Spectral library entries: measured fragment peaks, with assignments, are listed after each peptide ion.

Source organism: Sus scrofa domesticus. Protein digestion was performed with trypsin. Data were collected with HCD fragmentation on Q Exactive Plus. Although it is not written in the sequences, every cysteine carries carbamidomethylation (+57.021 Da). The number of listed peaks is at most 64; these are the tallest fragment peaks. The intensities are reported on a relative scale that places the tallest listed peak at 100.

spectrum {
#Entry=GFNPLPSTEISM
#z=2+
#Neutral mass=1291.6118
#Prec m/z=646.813
Product m/z	Relative intensity	ion
102.055	9	E immonium
104.053	13	M immonium
115.087	4
120.081	24	F immonium
133.032	15
136.076	6
143.081	10
150.058	82	y1
173.129	5	internal IS-CO
177.102	43	a2
183.149	26	internal PL-CO
185.092	7	internal PS
189.087	7	internal ST
191.085	13
195.076	5
201.123	11	internal IS
205.097	34	b2
211.144	8	internal PL
212.103	9	internal NP
219.080	5	y2-H2O
229.130	6
231.097	10	internal TE
237.090	100	y2
237.123	5
245.165	5
250.118	6
262.119	7	internal FN
268.129	15	internal PST-H2O
286.139	9	internal PST
300.119	6	internal STE-H2O
308.161	7
318.130	8	internal STE
319.140	56	b3
325.187	10	internal NPL
344.181	10	internal TEI
350.174	5	y3
379.161	10
387.205	24
388.199	5	a4
397.172	19
399.166	13	b4-NH3
415.182	73	internal PSTE
416.192	47	b4
431.214	7	internal STEI
484.255	17
492.245	7
500.271	20
501.282	15
510.256	7
512.250	22	b5-NH3
528.266	45	internal PSTEI
579.276	5
597.287	7
607.308	4
615.299	18	internal PSTEIS
625.320	12	internal PLPSTE
738.403	9
739.359	5
746.338	7	y7-H2O
764.349	45	y7
925.442	6	b9-H2O
926.424	8	b9-NH3
943.450	9	b9
974.479	5	y9
}
Match confidence: 0.99